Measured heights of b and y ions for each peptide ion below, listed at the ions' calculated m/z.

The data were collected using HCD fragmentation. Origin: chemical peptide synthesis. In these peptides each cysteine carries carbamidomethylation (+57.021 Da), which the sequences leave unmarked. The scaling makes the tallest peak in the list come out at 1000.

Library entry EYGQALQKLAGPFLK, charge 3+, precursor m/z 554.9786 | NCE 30
[147.113]=128 <y_1>
[252.663]=30 <y_4 2+>
[260.197]=101 <y_2>
[281.173]=11 <y_5 2+>
[293.113]=41 <b_2>
[407.265]=19 <y_3>
[437.281]=118 <y_8 2+>
[501.311]=69 <y_9 2+>
[504.318]=143 <y_4>
[557.853]=211 <y_10 2+>
[561.340]=434 <y_5>
[593.371]=687 <y_11 2+>
[632.377]=698 <y_6>
[657.401]=45 <y_12 2+>
[685.911]=1000 <y_13 2+>
[745.461]=330 <y_7>
[767.443]=92 <y_14 2+>
[873.556]=208 <y_8>
[1001.614]=110 <y_9>
[1114.698]=34 <y_10>
[1185.735]=34 <y_11>

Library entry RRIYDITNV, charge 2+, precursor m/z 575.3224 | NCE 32
[118.086]=25 <y_1>
[232.129]=103 <y_2>
[295.182]=27 <b_4 2+>
[313.210]=18 <b_2>
[333.177]=52 <y_3>
[352.696]=1000 <b_5 2+>
[409.238]=71 <b_6 2+>
[426.294]=19 <b_3>
[446.261]=30 <y_4>
[459.761]=111 <b_7 2+>
[516.783]=211 <b_8 2+>
[704.384]=88 <b_5>
[817.468]=14 <b_6>

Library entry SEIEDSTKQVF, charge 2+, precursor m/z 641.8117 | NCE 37
[166.086]=531 <y_1>
[217.082]=1000 <b_2>
[265.155]=53 <y_2>
[330.166]=121 <b_3>
[459.209]=42 <b_4>
[521.308]=58 <y_4>
[574.235]=56 <b_5>
[824.415]=62 <y_7>
[953.457]=32 <y_8>
[1018.469]=177 <b_9>

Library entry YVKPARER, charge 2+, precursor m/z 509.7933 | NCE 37
[175.119]=1000 <y_1>
[314.680]=322 <y_5 2+>
[378.727]=555 <y_6 2+>
[428.262]=223 <y_7 2+>
[628.353]=672 <y_5>
[756.448]=285 <y_6>
[844.468]=191 <b_7>

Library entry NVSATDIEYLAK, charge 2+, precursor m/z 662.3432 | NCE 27
[147.113]=20 <y_1>
[214.119]=596 <b_2>
[218.150]=45 <y_2>
[301.151]=73 <b_3>
[331.234]=40 <y_3>
[372.188]=13 <b_4>
[473.235]=14 <b_5>
[476.753]=11 <y_8 2+>
[494.297]=72 <y_4>
[512.271]=3 <y_9 2+>
[555.787]=5 <y_10 2+>
[588.262]=9 <b_6>
[605.322]=16 <y_11 2+>
[623.340]=59 <y_5>
[701.346]=4 <b_7>
[736.424]=60 <y_6>
[830.389]=4 <b_8>
[851.451]=86 <y_7>
[952.499]=195 <y_8>
[993.452]=3 <b_9>
[1023.536]=171 <y_9>
[1106.536]=2 <b_10>
[1110.568]=1000 <y_10>
[1209.636]=4 <y_11>

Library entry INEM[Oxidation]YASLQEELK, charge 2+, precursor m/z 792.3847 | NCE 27
[147.113]=142 <y_1>
[228.134]=471 <b_2>
[260.197]=173 <y_2>
[357.177]=343 <b_3>
[389.239]=125 <y_3>
[504.212]=230 <b_4>
[518.282]=228 <y_4>
[540.782]=30 <y_9 2+>
[614.300]=90 <y_10 2+>
[646.341]=320 <y_5>
[667.276]=114 <b_5>
[678.821]=154 <y_11 2+>
[735.843]=203 <y_12 2+>
[738.313]=108 <b_6>
[759.425]=299 <y_6>
[825.345]=39 <b_7>
[846.457]=1000 <y_7>
[917.494]=941 <y_8>
[938.429]=26 <b_8>
[1066.487]=23 <b_9>
[1080.557]=835 <y_9>
[1195.530]=17 <b_10>
[1227.593]=353 <y_10>
[1324.573]=20 <b_11>
[1356.635]=302 <y_11>
[1437.657]=20 <b_12>
[1470.678]=53 <y_12>

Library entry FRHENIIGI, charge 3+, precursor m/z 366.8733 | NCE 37
[132.102]=419 <y_1>
[189.123]=174 <y_2>
[221.121]=95 <b_3 2+>
[285.643]=320 <b_4 2+>
[304.177]=250 <b_2>
[342.664]=824 <b_5 2+>
[399.206]=72 <b_6 2+>
[441.236]=335 <b_3>
[570.278]=416 <b_4>
[684.321]=1000 <b_5>
[797.405]=108 <b_6>

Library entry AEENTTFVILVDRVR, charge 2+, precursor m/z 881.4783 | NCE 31
[175.119]=720 <y_1>
[201.087]=199 <b_2>
[274.187]=115 <y_2>
[330.130]=91 <b_3>
[430.288]=1000 <y_3>
[545.220]=69 <b_5>
[558.848]=81 <y_9 2+>
[609.372]=151 <y_10 2+>
[659.896]=108 <y_11 2+>
[716.917]=441 <y_12 2+>
[757.468]=166 <y_6>
[781.438]=879 <y_13 2+>
[793.336]=109 <b_7>
[845.960]=95 <y_14 2+>
[870.552]=170 <y_7>
[892.405]=86 <b_8>
[969.620]=167 <y_8>
[1005.489]=93 <b_9>
[1116.689]=143 <y_9>
[1217.736]=85 <y_10>